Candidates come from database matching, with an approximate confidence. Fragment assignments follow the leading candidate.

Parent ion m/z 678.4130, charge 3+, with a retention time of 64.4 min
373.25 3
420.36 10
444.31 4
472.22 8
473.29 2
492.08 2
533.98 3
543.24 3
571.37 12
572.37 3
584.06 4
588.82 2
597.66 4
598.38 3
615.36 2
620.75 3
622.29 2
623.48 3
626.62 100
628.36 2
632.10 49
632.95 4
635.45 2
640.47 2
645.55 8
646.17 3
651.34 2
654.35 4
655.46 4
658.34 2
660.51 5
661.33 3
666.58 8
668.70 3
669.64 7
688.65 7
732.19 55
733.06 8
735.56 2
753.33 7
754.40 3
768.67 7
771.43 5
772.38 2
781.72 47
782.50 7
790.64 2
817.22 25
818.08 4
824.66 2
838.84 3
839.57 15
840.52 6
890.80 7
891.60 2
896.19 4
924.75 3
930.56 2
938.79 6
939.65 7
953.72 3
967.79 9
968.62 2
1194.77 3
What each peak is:
m/z 628.36: y5
m/z 839.57: y7 +PN
m/z 420.36: y7^2+
m/z 533.98: y9^2+ +KV
m/z 632.10: y11^2+ +PV
m/z 688.65: y12^2+ +I
m/z 732.19: y13^2+ +S
m/z 781.72: y14^2+ +V
m/z 817.22: y15^2+ +A
m/z 890.80: y16^2+ +F
m/z 626.62: y17^3+ +P
m/z 472.22: b5
m/z 571.37: b6 +V
m/z 658.34: b7 +S
m/z 771.43: b8 +I
m/z 1194.77: b12
m/z 640.47: b7-18
m/z 967.79: y18^2+ or b10
m/z 473.29: b5 13C
m/z 572.37: b6 13C
m/z 772.38: b8 13C
m/z 840.52: y7 13C
Candidate: VGPFAVSIPVKVPNQILVR, 99%
Bonds covered: 10 of 18 | Observed mass: 2032.217 Da

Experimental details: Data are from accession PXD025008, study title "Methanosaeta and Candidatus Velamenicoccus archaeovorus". Sample details: run type: fraction series; organism: Methanosaeta and Candidatus Velamenicoccus archaeovorus (enrichment culture); material: cells; medium: methanogenic medium with limonene as carbon source; extract: 10 000 S pellet (10kS cells); fraction: gel slice 02. enzyme=trypsin. Fragmentation by CID; spectra measured on LTQ Orbitrap Velos. Fragment masses are of low resolution, good to about 0.5 m/z.